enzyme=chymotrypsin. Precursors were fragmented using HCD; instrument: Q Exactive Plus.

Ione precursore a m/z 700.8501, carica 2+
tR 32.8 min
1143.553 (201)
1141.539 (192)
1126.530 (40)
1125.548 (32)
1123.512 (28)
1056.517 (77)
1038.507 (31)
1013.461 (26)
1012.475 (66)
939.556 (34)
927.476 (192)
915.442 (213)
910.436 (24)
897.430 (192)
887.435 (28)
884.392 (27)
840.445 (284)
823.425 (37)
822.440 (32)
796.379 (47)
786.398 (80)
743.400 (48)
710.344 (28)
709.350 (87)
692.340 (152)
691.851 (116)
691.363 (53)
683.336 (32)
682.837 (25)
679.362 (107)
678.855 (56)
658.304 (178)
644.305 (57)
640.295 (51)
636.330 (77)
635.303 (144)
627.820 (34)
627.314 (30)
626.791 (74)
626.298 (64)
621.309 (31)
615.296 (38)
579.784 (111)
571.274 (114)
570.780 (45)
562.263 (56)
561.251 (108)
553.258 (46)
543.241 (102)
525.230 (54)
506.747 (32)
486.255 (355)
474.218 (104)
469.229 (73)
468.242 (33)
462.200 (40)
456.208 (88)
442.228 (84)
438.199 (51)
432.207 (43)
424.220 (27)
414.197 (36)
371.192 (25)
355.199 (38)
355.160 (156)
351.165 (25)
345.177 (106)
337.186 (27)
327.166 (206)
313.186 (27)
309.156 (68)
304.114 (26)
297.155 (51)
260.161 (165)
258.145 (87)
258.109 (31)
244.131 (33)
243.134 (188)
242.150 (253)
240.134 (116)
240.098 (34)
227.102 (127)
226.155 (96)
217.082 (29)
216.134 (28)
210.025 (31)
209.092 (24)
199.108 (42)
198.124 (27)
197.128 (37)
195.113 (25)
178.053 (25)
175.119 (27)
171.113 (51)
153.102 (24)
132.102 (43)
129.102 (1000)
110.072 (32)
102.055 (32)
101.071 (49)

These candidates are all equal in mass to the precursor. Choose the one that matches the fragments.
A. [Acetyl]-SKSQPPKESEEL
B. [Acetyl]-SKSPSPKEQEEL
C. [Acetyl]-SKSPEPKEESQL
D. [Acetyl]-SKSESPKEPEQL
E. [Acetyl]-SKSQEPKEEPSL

D
b and y ions matched to peaks: 8 for A, 9 for B, 11 for C, 21 for D and 7 for E.

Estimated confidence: near certain, 99%
Annotation: 101.071 (imm Q), 102.055 (a1), 132.102 (y1), 198.124 (internal KS-H2O), 199.108 (internal EP-CO), 209.092 (internal EP-H2O), 216.134 (internal KS), 217.082 (internal SE), 226.155 (internal PK), 227.102 (internal EP), 240.098 (internal EQ-H2O), 240.134 (b2-H2O), 242.150 (y2-H2O), 243.134 (y2-NH3), 258.109 (internal EQ), 258.145 (b2), 260.161 (y2), 304.114 (internal SES), 313.186 (internal SPK), 327.166 (b3-H2O), 337.186 (internal PKE-H2O), 345.177 (b3), 355.160 (internal PEQ), 355.199 (internal PKE), 371.192 (y3-H2O), 432.207 (internal KSES), 442.228 (internal ESPK), 456.208 (b4-H2O), 468.242 (y4-H2O), 469.229 (y4-NH3), 474.218 (b4), 486.255 (y4), 506.747 (b9(2+)), 543.241 (b5-H2O), 561.251 (b5), 562.263 (b10-H2O(2+)), 571.274 (b10(2+)), 615.296 (y5), 626.298 (b11-H2O(2+)), 626.791 (b11-NH3(2+)), 627.820 (y11-NH3(2+)), 635.303 (b11(2+)), 636.330 (y11(2+)), 640.295 (b6-H2O), 658.304 (b6), 691.851 (precursor-H2O(2+)), 692.340 (precursor-NH3(2+)), 709.350 (internal PKEPEQ), 743.400 (y6), 786.398 (b7), 822.440 (y7-H2O), 823.425 (y7-NH3), 840.445 (y7), 897.430 (b8-H2O), 915.442 (b8), 927.476 (y8), 1038.507 (y9-H2O), 1056.517 (y9), 1125.548 (y10-H2O), 1126.530 (y10-NH3), 1141.539 (b10), 1143.553 (y10)